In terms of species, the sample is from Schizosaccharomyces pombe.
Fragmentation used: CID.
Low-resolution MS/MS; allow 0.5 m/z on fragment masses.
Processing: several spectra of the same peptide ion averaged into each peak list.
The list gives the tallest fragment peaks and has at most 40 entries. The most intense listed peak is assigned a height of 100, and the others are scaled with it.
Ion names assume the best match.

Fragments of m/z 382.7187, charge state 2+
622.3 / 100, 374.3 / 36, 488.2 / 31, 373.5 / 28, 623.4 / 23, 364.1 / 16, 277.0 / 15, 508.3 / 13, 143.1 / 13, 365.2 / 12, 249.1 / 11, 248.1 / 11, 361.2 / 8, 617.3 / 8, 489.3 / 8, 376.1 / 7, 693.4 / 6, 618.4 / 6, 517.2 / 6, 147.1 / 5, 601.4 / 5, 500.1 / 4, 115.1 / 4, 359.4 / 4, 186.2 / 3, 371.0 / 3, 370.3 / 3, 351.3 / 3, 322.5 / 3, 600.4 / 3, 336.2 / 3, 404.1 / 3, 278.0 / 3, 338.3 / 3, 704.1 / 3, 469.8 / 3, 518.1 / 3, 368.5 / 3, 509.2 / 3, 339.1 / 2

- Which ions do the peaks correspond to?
  a2 at 115.1, b2 at 143.1, y1 at 147.1, y2 at 248.1, y3 at 361.2, parent-H2O^2 at 373.5, b4 at 404.1, y4 at 508.3, y4 iso1 at 509.2, b5 at 517.2, b5 iso1 at 518.1, b6-H2O at 600.4, y5 at 622.3, y5 iso1 at 623.4, y6 at 693.4

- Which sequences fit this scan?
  {"AANFLTK": "99%"}

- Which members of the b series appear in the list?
  b2, b4 and b5.